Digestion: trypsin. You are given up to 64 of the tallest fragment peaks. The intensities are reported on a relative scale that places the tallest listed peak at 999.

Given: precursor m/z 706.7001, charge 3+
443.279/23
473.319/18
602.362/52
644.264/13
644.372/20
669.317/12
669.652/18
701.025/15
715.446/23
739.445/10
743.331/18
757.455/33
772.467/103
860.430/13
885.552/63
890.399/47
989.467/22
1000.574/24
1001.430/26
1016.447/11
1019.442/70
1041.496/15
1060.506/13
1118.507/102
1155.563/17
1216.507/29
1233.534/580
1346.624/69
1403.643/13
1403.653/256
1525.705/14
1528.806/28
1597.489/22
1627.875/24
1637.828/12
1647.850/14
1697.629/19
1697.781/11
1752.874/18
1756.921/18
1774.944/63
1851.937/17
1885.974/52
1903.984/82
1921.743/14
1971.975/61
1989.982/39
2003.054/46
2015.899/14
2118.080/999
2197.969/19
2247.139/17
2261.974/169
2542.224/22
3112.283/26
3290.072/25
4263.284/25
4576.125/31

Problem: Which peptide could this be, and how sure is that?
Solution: DVEFVNREEDLGIEGLRK
Match confidence: very strong, 99%

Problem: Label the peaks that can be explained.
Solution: y4 473.32, y5 602.36, y6 715.45, y7 772.47, y8 885.55, y8(2+) 443.28, y9 1000.57, y13 1528.81, y14 1627.88, y15 1774.94, y16 1903.98, y17 2003.05, b7 860.43, b8 989.47, b9 1118.51, b10 1233.53, b11 1346.62, b12 1403.64, b17 1971.98, y15-H2O 1756.92, y16-H2O 1885.97, b10-NH3 1216.51, precursor-NH3(3+) 701.03, precursor 2118.08

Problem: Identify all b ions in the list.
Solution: b7, b8, b9, b10, b11, b12 and b17.